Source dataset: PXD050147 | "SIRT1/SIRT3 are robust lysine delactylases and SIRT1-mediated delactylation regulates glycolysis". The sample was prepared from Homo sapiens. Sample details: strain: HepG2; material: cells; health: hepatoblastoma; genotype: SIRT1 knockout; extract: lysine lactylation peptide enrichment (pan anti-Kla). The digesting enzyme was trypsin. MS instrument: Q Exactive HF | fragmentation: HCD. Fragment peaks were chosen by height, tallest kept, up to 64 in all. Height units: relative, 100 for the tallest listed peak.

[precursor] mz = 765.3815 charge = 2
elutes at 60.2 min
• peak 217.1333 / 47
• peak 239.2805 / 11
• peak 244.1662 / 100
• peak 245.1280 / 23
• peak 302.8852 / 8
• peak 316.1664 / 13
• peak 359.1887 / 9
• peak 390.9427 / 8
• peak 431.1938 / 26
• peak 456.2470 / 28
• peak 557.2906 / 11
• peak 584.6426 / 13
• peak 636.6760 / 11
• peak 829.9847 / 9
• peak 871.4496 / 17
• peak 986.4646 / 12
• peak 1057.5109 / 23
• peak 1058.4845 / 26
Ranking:
1) LDPFADGGK(lac)TPDPK - likely
Neutral mass: 1528.748 Da
Interpreted peaks: y2 (244.1662), internal PF-CO (217.1333), y4 (456.2470), internal DPFA (431.1938), y10 (1057.5109), internal PF (245.1280), y8 (871.4496), internal PFA (316.1664), y9 (986.4646), y5 (557.2906), y3 (359.1887)